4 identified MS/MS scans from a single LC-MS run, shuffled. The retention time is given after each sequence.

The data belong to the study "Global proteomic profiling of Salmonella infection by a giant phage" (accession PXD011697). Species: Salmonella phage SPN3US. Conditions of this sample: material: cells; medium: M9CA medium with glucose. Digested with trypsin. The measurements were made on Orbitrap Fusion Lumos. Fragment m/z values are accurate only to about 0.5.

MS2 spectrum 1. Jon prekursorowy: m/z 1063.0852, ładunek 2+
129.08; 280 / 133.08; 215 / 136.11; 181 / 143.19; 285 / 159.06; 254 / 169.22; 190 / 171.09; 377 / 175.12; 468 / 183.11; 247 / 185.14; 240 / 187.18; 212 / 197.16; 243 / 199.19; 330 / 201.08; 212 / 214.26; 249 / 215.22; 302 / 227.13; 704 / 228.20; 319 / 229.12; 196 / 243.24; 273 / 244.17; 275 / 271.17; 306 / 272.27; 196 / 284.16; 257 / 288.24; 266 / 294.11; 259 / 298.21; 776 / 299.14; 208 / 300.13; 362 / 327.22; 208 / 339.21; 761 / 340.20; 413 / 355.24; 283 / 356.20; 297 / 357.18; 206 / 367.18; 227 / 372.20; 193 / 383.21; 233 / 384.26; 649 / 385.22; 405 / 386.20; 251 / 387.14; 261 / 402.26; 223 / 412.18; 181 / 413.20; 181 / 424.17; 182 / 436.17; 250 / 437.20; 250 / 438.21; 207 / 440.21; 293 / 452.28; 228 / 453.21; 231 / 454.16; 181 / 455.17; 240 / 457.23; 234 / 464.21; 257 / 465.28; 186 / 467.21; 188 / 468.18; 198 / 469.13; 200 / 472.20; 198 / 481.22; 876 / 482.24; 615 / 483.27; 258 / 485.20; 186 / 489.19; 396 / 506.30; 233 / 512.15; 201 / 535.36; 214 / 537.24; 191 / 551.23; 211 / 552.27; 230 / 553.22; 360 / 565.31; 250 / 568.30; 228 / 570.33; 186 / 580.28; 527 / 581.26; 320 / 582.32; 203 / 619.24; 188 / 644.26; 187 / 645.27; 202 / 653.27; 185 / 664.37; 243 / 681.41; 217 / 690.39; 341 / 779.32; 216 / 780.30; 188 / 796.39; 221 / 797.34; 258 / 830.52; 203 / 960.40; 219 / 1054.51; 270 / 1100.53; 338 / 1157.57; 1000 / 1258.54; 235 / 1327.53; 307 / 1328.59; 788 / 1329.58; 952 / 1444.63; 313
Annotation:
ion	m/z
y1	175.12
a2	199.19
b2	227.13
y2-NH3	271.17
y2	288.24
b3	298.21
a4	383.21
a5	440.21
b5	468.18
y3-NH3	489.19
y3	506.30
b6-NH3	565.31
b6	582.32
y4	619.24
b7-NH3	664.37
b7	681.41
y5	690.39
b8-NH3	779.32
b8	796.39
y9	1157.57
y10	1258.54
y11	1329.58
y12	1444.63
Sequence: ILALGNVDATPEQIAIW(diox)LR
Probability: 90%
RT (min): 99.4

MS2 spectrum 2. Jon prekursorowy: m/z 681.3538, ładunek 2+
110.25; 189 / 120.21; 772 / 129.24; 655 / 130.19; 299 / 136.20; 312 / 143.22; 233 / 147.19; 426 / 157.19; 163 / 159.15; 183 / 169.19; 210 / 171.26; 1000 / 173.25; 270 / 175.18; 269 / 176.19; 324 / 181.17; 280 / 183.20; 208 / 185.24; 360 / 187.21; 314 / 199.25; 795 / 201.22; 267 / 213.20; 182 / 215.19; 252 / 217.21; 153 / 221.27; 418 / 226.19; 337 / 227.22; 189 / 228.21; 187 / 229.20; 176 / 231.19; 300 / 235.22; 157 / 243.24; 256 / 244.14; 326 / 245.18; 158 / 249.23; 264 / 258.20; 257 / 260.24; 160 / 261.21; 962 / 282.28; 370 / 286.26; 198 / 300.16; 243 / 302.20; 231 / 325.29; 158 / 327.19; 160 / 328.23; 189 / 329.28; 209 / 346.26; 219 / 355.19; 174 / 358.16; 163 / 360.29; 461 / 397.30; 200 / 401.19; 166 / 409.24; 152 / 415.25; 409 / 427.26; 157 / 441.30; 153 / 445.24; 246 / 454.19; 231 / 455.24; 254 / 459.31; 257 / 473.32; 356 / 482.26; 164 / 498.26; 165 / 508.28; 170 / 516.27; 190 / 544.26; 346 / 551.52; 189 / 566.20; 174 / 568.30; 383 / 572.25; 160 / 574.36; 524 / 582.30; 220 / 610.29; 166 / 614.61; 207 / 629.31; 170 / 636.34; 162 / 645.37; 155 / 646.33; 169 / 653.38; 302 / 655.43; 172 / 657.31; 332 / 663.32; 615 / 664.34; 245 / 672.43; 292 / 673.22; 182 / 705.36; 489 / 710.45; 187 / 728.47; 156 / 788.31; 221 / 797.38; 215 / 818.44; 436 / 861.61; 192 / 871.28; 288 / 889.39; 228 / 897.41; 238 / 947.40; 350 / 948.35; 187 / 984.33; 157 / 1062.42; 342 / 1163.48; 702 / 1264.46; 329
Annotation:
ion	m/z
y1-H2O	129.24
y1	147.19
a2	171.26
b2-H2O	181.17
b2	199.25
y2-H2O	243.24
y2	261.21
b3-H2O	282.28
b3	300.16
y3	360.29
b4-H2O	397.30
b4	415.25
y4-H2O	455.24
y4	473.32
a5	516.27
b5	544.26
y5	574.36
y10++	582.30
b6	657.31
prec-H2O++	672.43
y6	705.36
b7	788.31
y7	818.44
b8	889.39
y8	947.40
y8 isotope	948.35
y9	1062.42
y10	1163.48
y11	1264.46
Sequence: PTTDELMTLVNK
Probability: 99%
RT (min): 89.1

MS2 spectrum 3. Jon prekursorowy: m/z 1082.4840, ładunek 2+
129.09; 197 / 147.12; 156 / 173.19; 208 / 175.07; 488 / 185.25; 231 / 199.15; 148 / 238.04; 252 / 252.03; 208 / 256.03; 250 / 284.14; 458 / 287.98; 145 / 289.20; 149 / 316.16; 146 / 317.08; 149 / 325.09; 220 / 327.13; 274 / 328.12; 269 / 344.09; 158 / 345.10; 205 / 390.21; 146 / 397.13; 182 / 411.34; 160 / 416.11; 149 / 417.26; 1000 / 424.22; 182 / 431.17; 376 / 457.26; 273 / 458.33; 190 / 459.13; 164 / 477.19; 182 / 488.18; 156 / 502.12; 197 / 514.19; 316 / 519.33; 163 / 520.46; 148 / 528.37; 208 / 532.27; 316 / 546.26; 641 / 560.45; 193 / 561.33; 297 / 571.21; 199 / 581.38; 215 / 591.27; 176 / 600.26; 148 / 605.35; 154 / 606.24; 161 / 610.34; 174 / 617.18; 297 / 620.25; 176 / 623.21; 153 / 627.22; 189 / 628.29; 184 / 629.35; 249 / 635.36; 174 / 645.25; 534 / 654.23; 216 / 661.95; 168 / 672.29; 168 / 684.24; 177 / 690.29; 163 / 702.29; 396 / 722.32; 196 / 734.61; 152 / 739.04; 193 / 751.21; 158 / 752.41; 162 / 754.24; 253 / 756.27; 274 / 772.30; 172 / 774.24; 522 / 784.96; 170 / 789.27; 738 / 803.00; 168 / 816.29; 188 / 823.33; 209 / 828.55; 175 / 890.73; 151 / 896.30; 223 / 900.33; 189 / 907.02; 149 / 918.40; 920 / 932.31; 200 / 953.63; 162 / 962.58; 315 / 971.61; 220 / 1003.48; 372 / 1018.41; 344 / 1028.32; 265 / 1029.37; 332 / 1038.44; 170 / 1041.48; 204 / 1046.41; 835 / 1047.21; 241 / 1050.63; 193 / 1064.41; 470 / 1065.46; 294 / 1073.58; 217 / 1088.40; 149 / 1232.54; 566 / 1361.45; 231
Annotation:
ion	m/z
y1	175.07
b3-H2O	238.04
b3	256.03
y2	289.20
b4	327.13
y4	417.26
b5-H2O	424.22
y5	546.26
b6-H2O	571.21
y6	645.25
b7-H2O or y12-H2O++	672.29
b7	690.29
y7	702.29
y8-NH3	772.30
y8	789.27
y9-H2O	900.33
y9	918.40
b9	932.31
y18++	1003.48
y10	1046.41
prec-H2O++	1073.58
y11	1232.54
y12	1361.45
Sequence: ASPADM(ox)TLEWQESGVEGANR
Probability: 99%
RT (min): 59.4

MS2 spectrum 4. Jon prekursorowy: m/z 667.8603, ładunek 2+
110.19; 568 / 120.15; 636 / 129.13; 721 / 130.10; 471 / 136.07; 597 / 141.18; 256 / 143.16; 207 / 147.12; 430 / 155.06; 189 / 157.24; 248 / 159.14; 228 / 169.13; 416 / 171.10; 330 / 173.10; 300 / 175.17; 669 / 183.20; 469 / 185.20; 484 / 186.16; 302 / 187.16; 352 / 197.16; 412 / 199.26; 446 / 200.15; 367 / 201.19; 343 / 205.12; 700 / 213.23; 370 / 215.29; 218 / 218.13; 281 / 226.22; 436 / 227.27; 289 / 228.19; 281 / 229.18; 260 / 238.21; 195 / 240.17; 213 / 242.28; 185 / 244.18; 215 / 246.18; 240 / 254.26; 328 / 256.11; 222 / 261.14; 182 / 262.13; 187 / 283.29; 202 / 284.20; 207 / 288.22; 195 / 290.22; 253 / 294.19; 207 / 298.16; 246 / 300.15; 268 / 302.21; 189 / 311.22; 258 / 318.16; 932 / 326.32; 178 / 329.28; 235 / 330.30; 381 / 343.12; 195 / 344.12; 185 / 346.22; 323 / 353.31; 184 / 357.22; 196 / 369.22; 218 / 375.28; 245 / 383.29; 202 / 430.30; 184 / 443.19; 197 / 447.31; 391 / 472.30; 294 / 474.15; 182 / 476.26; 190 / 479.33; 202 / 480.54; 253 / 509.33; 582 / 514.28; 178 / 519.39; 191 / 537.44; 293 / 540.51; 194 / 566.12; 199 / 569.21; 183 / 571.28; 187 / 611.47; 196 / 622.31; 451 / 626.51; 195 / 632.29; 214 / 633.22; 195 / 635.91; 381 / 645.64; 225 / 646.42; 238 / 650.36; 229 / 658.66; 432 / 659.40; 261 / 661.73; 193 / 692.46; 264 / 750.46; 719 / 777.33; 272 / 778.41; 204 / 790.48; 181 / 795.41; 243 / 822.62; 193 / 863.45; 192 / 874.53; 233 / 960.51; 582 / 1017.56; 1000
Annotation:
ion	m/z
a1	120.15
y1-H2O	129.13
imm(Y)	136.07
y1	147.12
b2	205.12
y2	218.13
a3	290.22
b3-H2O	300.15
b3	318.16
y3	346.22
b4-H2O	357.22
b4	375.28
b5	472.30
y4 or y10++	509.33
y5	622.31
prec-H2O++	658.66
y7	750.46
y8	863.45
y9	960.51
y10	1017.56
Sequence: M(ox)GLGPIGAIYQAK
Probability: 99%
RT (min): 68.4